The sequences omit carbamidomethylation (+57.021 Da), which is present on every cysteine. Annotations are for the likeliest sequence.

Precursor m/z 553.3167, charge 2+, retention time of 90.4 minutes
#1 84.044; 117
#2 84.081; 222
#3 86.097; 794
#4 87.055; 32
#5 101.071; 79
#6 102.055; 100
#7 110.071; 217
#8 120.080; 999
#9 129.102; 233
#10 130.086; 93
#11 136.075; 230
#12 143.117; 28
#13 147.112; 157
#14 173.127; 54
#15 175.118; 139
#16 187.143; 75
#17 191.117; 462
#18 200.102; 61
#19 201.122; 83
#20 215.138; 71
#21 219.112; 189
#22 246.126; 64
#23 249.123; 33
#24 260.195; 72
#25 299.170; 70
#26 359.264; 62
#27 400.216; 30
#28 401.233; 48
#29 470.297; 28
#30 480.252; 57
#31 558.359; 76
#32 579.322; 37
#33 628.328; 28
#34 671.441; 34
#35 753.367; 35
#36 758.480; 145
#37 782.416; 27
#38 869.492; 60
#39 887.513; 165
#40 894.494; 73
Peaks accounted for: {"y1": 147.112, "y2": 260.195, "y3": 359.264, "y5": 558.359, "y6": 671.441, "y7": 758.480, "y8": 887.513, "b2": 219.112, "y1-H2O": 129.102, "y1-NH3": 130.086, "y4-NH3": 470.297, "a2": 191.117, "int. SL-CO": 173.127, "int. AQ": 200.102, "int. SL": 201.122, "int. AQV": 299.170, "int. SLAQ": 400.216, "E-H2O immonium": 84.044, "K-NH3 immonium": 84.081, "L/I immonium": 86.097, "Q immonium": 101.071, "E immonium": 102.055, "F immonium": 120.080}
Interpretation: AFESLAQVIK
Assignment confidence: 99%
Could also be: none found
PTMs: none | Formula: C51H84N12O15 | Theoretical neutral mass: 1104.6179 Da | Precursor error: +0.8 ppm | Backbone bonds with an ion: 7 of 9 | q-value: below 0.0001 | Species: Mytilus edulis | Measured neutral mass: 1104.619 Da

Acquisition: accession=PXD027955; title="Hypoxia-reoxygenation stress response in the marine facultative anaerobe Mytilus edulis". Sample from Mytilus edulis. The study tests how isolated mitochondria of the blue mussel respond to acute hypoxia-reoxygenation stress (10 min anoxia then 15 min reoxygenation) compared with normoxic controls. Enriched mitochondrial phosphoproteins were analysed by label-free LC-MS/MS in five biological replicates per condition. Protease: trypsin. Instrument = Q Exactive.